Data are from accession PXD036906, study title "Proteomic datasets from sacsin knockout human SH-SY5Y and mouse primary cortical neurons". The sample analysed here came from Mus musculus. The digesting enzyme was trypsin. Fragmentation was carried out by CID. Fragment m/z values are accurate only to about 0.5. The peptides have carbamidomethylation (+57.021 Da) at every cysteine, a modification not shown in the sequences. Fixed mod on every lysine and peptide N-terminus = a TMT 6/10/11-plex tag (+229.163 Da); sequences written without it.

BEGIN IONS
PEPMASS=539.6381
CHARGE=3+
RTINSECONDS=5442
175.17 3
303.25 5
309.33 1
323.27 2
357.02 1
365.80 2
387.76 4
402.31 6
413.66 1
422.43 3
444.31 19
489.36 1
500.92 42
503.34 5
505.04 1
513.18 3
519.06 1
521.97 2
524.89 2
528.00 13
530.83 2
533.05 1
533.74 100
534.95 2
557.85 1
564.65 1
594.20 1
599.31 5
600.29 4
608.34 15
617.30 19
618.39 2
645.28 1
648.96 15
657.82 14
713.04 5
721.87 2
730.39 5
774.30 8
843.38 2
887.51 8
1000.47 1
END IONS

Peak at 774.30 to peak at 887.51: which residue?
Measured gap 113.21 versus residue mass 113.08: a match to leucine or isoleucine (L/I).

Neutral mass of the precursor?
1615.892 Da, where the mass equals 3 times (m/z − 1.00728).

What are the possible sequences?
  VGCVELLNTVQR: 99%

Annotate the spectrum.
175.17 y1; 303.25 y2; 402.31 y3; 503.34 y4; 617.30 y5; 730.39 y6; 843.38 y7; 422.43 y7++; 774.30 b5; 387.76 b5++; 887.51 b6; 444.31 b6++; 500.92 b7++; 608.34 b9++; 657.82 b10++; 648.96 b10-H2O++; 713.04 b11-H2O++; 533.74 precursor-H2O+++; 618.39 y5 M+1

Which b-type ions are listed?
b5, b6, b7, b9 and b10.

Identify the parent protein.
Metallophosphoesterase domain-containing protein 1 (Mpped1, Q91ZG2), residues 262 to 273 (not unique: other genes encoding it, 1).

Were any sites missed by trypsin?
None present.